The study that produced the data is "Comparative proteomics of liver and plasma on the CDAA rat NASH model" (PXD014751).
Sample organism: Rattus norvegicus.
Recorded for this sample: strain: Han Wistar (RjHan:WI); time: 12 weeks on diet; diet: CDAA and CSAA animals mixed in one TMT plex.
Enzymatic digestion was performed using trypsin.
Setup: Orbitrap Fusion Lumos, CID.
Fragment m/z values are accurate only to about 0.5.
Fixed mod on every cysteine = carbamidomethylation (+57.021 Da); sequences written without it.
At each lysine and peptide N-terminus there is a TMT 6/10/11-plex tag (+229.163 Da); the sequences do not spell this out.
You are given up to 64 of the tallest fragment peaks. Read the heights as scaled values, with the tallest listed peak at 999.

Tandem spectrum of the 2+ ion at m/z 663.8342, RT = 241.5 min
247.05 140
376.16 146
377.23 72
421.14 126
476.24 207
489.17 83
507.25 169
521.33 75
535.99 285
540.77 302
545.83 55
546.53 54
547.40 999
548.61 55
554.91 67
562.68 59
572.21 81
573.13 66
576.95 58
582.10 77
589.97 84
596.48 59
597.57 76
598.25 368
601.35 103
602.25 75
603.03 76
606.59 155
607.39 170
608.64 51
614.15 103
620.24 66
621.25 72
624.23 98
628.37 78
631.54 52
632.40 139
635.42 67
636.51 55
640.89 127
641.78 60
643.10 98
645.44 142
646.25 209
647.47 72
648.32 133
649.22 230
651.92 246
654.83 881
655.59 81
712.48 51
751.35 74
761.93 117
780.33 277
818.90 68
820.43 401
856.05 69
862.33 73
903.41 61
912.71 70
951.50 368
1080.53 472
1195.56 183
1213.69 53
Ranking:
1. FGIICMEDL (confidence 0.99)
Modified residues: only the fixed ones | Elemental formula: C56[13C]4H96N11[15N]O17S2 | Error: -1.8 ppm | Matched intensity: 47% | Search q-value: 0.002 | Precursor neutral mass: 1325.654 Da | Cleavage: one end was not made by the enzyme | Order not fixed by the main ion series: G2-I3, I4-C5
Peak annotations: 547.40 b3, 654.83 precursor-18^2+, 1080.53 b7, 820.43 b5, 951.50 b6, 780.33 y6, 649.22 y5-18, 1195.56 b8, 507.25 y4, 376.16 y3, 247.05 y2, 632.40 a4, 489.17 y4-18, 377.23 b1